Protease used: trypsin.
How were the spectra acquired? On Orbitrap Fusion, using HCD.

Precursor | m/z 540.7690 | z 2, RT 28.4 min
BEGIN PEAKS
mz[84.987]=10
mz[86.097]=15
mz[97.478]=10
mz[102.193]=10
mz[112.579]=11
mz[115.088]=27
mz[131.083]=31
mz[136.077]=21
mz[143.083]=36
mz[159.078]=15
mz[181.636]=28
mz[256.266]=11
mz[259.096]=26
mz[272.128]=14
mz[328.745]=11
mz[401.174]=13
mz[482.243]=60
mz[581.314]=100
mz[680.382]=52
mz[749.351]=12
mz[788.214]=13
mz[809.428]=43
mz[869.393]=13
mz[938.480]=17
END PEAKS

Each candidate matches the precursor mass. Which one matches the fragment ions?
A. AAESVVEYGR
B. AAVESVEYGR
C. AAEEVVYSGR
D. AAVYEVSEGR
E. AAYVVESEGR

C, peptide AAEEVVYSGR. Matched ions (b and y): 3 for A, 1 for B, 7 for C, 1 for D and 1 for E.

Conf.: 0.99
Peak annotations:
482.243  y4
581.314  y5
680.382  y6
809.428  y7
938.480  y8
143.083  b2
272.128  b3
401.174  b4
115.088  a2
259.096  EE internal
136.077  immonium Y